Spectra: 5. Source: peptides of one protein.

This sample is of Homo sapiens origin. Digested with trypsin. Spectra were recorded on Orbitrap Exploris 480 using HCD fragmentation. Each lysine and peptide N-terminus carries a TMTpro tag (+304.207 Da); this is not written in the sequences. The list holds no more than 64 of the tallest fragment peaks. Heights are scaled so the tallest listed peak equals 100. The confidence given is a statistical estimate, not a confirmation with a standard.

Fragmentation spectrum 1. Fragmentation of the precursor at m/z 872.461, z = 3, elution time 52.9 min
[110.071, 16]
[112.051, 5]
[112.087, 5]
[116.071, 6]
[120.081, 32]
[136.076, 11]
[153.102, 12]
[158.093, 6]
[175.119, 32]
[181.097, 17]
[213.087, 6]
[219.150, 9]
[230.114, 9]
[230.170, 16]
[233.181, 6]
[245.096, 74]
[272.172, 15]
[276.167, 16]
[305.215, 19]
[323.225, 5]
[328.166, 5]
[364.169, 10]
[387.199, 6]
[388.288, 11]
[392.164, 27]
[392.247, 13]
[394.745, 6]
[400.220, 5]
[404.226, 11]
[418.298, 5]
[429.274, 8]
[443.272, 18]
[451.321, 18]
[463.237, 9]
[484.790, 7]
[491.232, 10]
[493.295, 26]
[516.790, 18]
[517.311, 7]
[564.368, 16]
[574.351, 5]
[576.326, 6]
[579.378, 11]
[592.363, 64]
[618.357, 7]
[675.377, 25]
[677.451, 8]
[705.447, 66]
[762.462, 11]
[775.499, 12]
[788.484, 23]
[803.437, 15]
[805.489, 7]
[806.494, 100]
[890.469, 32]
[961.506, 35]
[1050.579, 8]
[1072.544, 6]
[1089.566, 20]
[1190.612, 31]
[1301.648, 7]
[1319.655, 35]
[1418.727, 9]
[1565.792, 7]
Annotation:
Imm-R-NH3 112.087
Imm-F 120.081
y1-NH3 158.093
y1 175.119
int(TQ) 230.114
int(PM[Oxidation]) 245.096
y2 276.167
cleaved tag 305.215
y3-NH3 387.199
int(PM[Oxidation]F) 392.164
b1 392.247
int(QGTL) 400.220
y3 404.226
int(PM[Oxidation]FV) 491.232
b2 493.295
y4 517.311
a3 564.368
b3-H2O 574.351
b3 592.363
y5 618.357
y6 675.377
a4 677.451
b4 705.447
b5-H2O 788.484
y7 803.437
b5 806.494
y8 890.469
y9 961.506
b7 1050.579
y10-NH3 1072.544
y10 1089.566
y11 1190.612
y12-H2O 1301.648
y12 1319.655
y13 1418.727
y14 1565.792
Match: STVLTPM[Oxidation]FVETQASQGTLQTR
Reliability: 0.99
Competing matches: nothing close

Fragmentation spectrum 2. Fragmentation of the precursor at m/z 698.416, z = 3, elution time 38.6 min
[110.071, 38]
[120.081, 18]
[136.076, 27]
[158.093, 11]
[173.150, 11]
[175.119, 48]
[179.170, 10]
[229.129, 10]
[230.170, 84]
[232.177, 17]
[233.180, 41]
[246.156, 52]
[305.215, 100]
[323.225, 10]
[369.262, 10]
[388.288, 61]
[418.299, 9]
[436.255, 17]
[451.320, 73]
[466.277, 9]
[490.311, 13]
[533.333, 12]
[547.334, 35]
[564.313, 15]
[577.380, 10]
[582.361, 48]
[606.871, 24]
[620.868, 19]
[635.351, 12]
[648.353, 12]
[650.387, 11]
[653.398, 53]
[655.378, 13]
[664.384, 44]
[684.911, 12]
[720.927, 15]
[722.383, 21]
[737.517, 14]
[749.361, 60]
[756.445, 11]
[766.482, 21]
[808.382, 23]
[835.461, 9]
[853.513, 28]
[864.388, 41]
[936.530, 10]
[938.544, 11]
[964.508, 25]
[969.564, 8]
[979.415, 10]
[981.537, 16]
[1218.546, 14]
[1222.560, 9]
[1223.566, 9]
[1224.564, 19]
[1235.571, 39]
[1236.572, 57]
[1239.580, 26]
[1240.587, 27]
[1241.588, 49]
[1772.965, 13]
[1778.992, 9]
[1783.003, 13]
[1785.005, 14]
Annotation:
Imm-F 120.081
cleaved tag 305.215
b1++ 369.262
y1 451.320
b3++ 490.311
b4++ 547.334
y2 582.361
b5++ 620.868
y3 653.398
b6-H2O++ 655.378
b6++ 664.384
b7++ 720.927
b1 737.517
b8++ 756.445
y4 766.482
y5 853.513
Match: KQNNFSLAMK
Reliability: 0.99
Competing matches: nothing close

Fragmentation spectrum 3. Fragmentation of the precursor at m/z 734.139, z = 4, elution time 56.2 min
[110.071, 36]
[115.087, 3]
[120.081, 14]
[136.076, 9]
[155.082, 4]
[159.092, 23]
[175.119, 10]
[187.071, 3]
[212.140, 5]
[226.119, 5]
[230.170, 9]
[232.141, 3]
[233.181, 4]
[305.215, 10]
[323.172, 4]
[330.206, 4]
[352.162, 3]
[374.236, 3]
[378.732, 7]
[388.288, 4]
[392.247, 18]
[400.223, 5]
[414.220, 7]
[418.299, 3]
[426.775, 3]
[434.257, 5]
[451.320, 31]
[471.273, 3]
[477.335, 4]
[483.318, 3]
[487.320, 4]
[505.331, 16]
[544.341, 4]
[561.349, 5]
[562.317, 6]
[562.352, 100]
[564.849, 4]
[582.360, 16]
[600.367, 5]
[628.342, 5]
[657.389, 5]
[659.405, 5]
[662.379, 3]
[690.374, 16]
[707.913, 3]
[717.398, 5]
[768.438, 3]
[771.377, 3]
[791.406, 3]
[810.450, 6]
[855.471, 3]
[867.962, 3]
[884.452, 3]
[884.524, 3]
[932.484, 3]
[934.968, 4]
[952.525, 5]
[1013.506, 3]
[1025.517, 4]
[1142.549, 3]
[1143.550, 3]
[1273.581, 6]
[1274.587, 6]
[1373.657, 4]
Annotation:
int(GP) 155.082
Imm-W 159.092
int(GE) 187.071
int(PQ) 226.119
cleaved tag 305.215
int(PPQ) 323.172
b1 392.247
y1 451.320
a2 477.335
b2-H2O 487.320
b2 505.331
b3-H2O 544.341
b3 562.352
y2 582.360
b4 659.405
y9++ 717.398
y3 768.438
y18+++ 791.406
y11++ 810.450
y4 855.471
y12++ 867.962
b6 884.524
y13++ 932.484
b15++ 934.968
y5 952.525
y15++ 1025.517
Match: SLGPPQGEEDSVPRDLPSWMK
Reliability: 0.99
Competing matches: nothing close

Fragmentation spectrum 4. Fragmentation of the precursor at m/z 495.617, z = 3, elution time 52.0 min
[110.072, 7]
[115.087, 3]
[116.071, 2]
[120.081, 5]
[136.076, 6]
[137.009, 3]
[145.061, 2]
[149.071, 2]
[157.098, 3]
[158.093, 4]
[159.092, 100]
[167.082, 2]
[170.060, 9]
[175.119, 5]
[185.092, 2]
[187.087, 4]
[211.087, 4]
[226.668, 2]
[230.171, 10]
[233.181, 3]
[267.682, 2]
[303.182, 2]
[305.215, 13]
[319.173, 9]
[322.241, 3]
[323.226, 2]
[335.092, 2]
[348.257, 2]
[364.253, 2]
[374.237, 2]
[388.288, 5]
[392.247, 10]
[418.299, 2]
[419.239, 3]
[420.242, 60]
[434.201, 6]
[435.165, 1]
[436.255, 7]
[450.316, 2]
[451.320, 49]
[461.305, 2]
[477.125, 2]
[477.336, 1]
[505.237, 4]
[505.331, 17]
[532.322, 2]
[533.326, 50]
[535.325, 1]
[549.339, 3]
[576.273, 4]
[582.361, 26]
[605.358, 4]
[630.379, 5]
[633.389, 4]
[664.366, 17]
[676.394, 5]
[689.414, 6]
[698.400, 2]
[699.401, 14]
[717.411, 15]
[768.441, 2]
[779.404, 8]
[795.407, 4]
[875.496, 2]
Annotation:
int(PS-CO) 157.098
Imm-W 159.092
int(PS-H2O) 167.082
int(PS) 185.092
cleaved tag 305.215
a1 392.247
y4-H2O++ 419.239
b1 420.242
y1 451.320
a2 505.331
b2 533.326
y2 582.361
b3 630.379
a4 689.414
b4-H2O 699.401
b4 717.411
y3 768.441
Match: DLPSWMK
Reliability: 0.99
Competing matches: nothing close

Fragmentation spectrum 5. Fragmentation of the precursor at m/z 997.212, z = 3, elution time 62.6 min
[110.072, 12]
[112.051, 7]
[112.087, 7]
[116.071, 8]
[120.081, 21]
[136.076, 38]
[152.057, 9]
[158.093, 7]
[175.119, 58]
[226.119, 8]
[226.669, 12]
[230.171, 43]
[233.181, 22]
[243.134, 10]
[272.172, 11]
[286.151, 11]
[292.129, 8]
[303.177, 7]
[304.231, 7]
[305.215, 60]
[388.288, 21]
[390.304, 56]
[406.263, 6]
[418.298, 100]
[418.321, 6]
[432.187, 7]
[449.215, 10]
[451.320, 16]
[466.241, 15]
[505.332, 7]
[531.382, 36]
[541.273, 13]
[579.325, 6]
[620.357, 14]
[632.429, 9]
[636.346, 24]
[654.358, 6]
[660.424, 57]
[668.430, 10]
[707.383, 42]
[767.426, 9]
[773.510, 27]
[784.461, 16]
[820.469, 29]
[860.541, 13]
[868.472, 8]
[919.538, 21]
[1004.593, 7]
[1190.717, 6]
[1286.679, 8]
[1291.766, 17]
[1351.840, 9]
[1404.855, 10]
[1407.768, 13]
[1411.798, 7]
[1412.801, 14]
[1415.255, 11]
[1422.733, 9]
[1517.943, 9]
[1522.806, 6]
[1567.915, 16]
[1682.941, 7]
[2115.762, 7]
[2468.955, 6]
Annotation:
Imm-R-NH3 112.087
Imm-Y 136.076
y1-NH3 158.093
y1 175.119
int(LE) 243.134
y2-NH3 286.151
int(YQ) 292.129
y2 303.177
cleaved tag 305.215
a1 390.304
b1 418.298
y3-NH3 449.215
y3 466.241
b2 531.382
y4 579.325
a3 632.429
y5 636.346
b3 660.424
y6 707.383
b4 773.510
y11++ 784.461
y7 820.469
b5 860.541
y8 919.538
b7 1004.593
y21++ 1286.679
y9 1351.840
b11 1422.733
y11 1567.915
y12 1682.941
Match: ILELSGSSSEDSEKVIAGLYQR
Reliability: 0.99
Competing matches: nothing close

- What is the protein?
  DNA-dependent protein kinase catalytic subunit (PRKDC, P78527).